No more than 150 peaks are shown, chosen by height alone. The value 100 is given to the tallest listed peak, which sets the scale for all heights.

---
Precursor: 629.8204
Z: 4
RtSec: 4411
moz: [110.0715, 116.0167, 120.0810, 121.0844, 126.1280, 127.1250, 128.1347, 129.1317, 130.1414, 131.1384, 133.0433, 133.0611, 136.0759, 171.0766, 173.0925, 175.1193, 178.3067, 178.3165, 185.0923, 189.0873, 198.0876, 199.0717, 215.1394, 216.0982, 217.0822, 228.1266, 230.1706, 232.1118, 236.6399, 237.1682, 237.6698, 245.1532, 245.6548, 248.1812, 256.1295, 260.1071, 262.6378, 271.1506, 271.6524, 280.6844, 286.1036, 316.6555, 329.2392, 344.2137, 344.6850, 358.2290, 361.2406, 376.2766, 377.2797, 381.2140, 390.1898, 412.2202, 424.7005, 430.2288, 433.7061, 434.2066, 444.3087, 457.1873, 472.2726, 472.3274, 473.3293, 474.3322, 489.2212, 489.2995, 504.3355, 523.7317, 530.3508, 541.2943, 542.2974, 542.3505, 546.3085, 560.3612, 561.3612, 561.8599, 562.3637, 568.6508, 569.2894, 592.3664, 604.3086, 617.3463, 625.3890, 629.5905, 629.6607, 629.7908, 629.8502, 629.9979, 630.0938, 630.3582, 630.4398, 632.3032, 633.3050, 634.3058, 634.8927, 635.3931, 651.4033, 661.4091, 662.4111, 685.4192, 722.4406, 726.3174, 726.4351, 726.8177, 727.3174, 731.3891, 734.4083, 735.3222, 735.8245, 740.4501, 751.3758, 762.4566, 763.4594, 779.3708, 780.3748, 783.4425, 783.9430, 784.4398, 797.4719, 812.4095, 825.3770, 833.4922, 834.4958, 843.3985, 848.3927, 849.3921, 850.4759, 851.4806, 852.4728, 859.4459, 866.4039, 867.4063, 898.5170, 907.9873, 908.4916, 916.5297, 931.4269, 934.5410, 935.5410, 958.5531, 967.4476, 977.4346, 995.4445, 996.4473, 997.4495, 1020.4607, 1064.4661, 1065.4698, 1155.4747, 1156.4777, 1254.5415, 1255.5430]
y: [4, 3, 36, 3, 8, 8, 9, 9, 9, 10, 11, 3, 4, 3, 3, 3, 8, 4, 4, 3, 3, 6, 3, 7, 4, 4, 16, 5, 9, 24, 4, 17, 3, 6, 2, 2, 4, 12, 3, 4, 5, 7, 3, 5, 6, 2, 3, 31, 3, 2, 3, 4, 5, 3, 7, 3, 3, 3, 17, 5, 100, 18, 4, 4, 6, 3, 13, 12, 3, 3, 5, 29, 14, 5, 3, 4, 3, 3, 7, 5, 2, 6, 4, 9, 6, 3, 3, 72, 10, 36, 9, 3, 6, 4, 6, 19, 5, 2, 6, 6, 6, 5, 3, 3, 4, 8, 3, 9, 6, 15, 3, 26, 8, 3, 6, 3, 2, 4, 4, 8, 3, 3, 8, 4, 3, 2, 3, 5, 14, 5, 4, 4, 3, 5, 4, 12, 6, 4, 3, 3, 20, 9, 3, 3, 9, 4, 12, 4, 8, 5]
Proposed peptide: [TMT6plex]-NQC[Carbamidomethyl]FSEC[Carbamidomethyl]VNTLTATTSPK[TMT6plex] - 0.99
Explained intensity: 59%; Bonds covered: 15 of 17; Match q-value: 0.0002
Fragment ions:
376.28 → y1 +K[TMT6plex]
473.33 → y2 +P
237.17 → y2++
560.36 → y3 +S
280.68 → y3++
661.41 → y4 +T
762.46 → y5 +T
833.49 → y6 +A
934.54 → y7 +T
344.21 → b1 +[TMT6plex]-N
472.27 → b2 +Q
632.30 → b3 +C[Carbamidomethyl]
779.37 → b4 +F
866.40 → b5 +S
995.44 → b6 +E
1155.47 → b7 +C[Carbamidomethyl]
1254.54 → b8 +V
542.35 → y3-H2O
916.53 → y7-H2O
848.39 → b5-H2O
977.43 → b6-H2O
604.31 → a3
751.38 → a4
967.45 → a6
171.08 → internal TS-H2O
173.09 → internal TA
185.09 → internal SP
189.09 → internal TS
198.09 → internal NT-H2O
199.07 → internal SE-H2O
215.14 → internal TL
216.10 → internal NT
217.08 → internal SE
232.11 → internal C[Carbamidomethyl]V-CO
260.11 → internal C[Carbamidomethyl]V
430.23 → internal NTLT
120.08 → Imm-F
133.04 → Imm-C(cam)
230.17 → intact tag
126.13 → reporter ion
127.13 → reporter ion
128.13 → reporter ion
129.13 → reporter ion
130.14 → reporter ion
131.14 → reporter ion
121.08 → Imm-F iso1
237.67 → y2++ iso1
377.28 → y1 iso1
474.33 → y2 iso1
561.36 → y3 iso1
562.36 → y3 iso2
633.31 → b3 iso1
634.31 → b3 iso2
662.41 → y4 iso1
763.46 → y5 iso1
780.37 → b4 iso1
834.50 → y6 iso1
849.39 → b5-H2O iso1
867.41 → b5 iso1
935.54 → y7 iso1
996.45 → b6 iso1
997.45 → b6 iso2
1156.48 → b7 iso1
1255.54 → b8 iso1

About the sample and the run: The sample was prepared from Arabidopsis thaliana. Digestion of the proteins employed trypsin. Acquisition details: instrument Orbitrap Fusion Lumos, fragmentation HCD.